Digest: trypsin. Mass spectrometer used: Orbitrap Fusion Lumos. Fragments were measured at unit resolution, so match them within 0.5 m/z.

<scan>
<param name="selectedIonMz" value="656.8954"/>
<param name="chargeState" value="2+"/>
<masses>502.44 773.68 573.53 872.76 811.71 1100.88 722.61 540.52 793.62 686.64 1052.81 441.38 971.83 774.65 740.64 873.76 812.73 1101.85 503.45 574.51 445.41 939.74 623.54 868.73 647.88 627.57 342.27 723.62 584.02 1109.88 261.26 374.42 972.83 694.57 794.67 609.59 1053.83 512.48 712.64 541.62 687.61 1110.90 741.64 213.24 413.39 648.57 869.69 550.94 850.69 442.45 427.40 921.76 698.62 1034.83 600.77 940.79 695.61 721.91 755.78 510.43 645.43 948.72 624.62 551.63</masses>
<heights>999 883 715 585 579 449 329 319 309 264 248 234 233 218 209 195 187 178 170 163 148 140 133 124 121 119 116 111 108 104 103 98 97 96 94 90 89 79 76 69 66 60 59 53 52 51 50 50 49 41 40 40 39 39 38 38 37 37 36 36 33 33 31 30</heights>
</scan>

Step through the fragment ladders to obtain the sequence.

The precursor at m/z 656.8954, charge 2+, has a neutral mass of 1311.776 Da.

y ions: C-terminus first, starting mass water plus a proton (19.018):
y 261.26: +242.24 = a gap (could be E + L/I, or K/Q + N, in either order)
y 374.42: +113.16 = L/I
y 445.41: +70.99 = A
y 502.44: +57.03 = G
y 573.53: +71.09 = A
y 686.64: +113.11 = L/I
y 773.68: +87.04 = S
y 872.76: +99.08 = V
y 971.83: +99.07 = V
y 1100.88: +129.05 = E
From the final y ion to the full peptide (MH+): 211.90 = a gap (could be D + P, or L/I + V, in either order)

Reading from the N-terminal end, the b series starts at a proton (1.007):
b2 213.24: +212.23 = a gap (could be D + P, or L/I + V, in either order)
b3 342.27: +129.03 = E
b4 441.38: +99.11 = V
b5 540.52: +99.14 = V
b6 627.57: +87.05 = S
b7 740.64: +113.07 = L/I
b8 811.71: +71.07 = A
b9 868.73: +57.02 = G
b10 939.74: +71.01 = A
b11 1052.81: +113.07 = L/I
b12 1109.88: +57.07 = G
Remaining mass between the last b ion and MH+ - H2O: 184.89 = a gap (could be A + N, or G + K/Q, in either order)

The steps fix <gap 212.23>EVVSLAGALG<gap 184.89>, where a mass stands for residues that they leave open. Leu and Ile weigh the same, so both are written L.

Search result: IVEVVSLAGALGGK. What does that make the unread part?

Gap 212.23 -> IV (212.152)
Gap 184.89 -> GK (185.116)
Whole peptide: calculated 1311.776 Da, measured 1311.776.

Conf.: 99%
Fragment assignments:
b2+ 213.24
y3+ 261.26
b3+ 342.27
y4+ 374.42
a4+ 413.39
y5-H2O+ 427.40
b4+ 441.38
b4+ 13C 442.45
y5+ 445.41
y6+ 502.44
y6+ 13C 503.45
a5+ 512.48
b5+ 540.52
b5+ 13C 541.62
y12++ 550.94
y7+ 573.53
y7+ 13C 574.51
y13++ 600.77
b6-H2O+ 609.59
b6+ 627.57
precursor-H2O++ 647.88
y8+ 686.64
y8+ 13C 687.61
a7+ 712.64
b7-H2O+ 722.61
b7-H2O+ 13C 723.62
b7+ 740.64
b7+ 13C 741.64
y9+ 773.68
y9+ 13C 774.65
b8-H2O+ 793.62
b8-H2O+ 13C 794.67
b8+ 811.71
b8+ 13C 812.73
b9-H2O+ 850.69
b9+ 868.73
b9+ 13C 869.69
y10+ 872.76
y10+ 13C 873.76
b10-H2O+ 921.76
b10+ 939.74
b10+ 13C 940.79
y11+ 971.83
y11+ 13C 972.83
b11-H2O+ 1034.83
b11+ 1052.81
b11+ 13C 1053.83
y12+ 1100.88
y12+ 13C 1101.85
b12+ 1109.88
b12+ 13C 1110.90